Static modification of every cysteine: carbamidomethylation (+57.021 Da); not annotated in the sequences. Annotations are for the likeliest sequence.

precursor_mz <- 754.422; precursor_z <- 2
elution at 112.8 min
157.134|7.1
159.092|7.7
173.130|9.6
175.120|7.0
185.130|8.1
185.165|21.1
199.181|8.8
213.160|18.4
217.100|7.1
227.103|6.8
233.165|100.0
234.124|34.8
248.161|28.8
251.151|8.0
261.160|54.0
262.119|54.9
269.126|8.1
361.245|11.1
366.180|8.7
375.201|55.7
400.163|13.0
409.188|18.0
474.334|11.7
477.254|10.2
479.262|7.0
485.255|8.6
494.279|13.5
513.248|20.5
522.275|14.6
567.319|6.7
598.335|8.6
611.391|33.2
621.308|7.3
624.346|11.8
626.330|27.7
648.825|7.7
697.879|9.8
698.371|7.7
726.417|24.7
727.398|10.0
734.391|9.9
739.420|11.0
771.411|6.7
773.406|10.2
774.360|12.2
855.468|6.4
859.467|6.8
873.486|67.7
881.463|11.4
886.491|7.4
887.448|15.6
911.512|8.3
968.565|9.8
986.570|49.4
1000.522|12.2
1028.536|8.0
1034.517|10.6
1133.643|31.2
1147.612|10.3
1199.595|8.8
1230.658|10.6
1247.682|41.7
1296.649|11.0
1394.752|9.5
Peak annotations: a2 233.165 | internal FN-CO 234.124 | y2 248.161 | internal HL 251.151 | b2 261.160 | internal FN 262.119 | y3 361.245 | internal DHL 366.180 | b3 375.201 | internal FDH 400.163 | internal FNF 409.188 | y4 474.334 | internal DHLL 479.262 | a4 494.279 | internal LFDH 513.248 | b4 522.275 | y9++ 567.319 | y5 611.391 | y10++ 624.346 | y11++ 697.879 | y6 726.417 | y7-H2O 855.468 | y7 873.486 | y8-H2O 968.565 | y8 986.570 | b8 1034.517 | y9 1133.643 | y10-NH3 1230.658 | y10 1247.682 | y11 1394.752
Match: IFNFLFDHLLTK
Match confidence: very strong, 99%
Other contenders: none
Modifications: none | Chemical formula: C75H110N16O17 | Species: Bombyx mori | Neutral mass: 1506.829 Da | Residues whose order the peaks leave open: T11-K12
Probably mixed in: VLPGNFFIMDSLR, 2+, precursor 754.90. Ions: y1 175.120 | b2 213.160 | y5 621.308 | y6 734.391 | y7 881.463 | y10 1199.595 | y11 1296.649

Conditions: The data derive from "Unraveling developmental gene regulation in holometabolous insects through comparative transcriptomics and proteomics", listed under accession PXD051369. Sample: Bombyx mori. Experimental condition: material: whole animal; time: pupa, day 3 post-pupation; stage: pupa. enzyme=trypsin. Measured on Orbitrap Exploris 480 (HCD).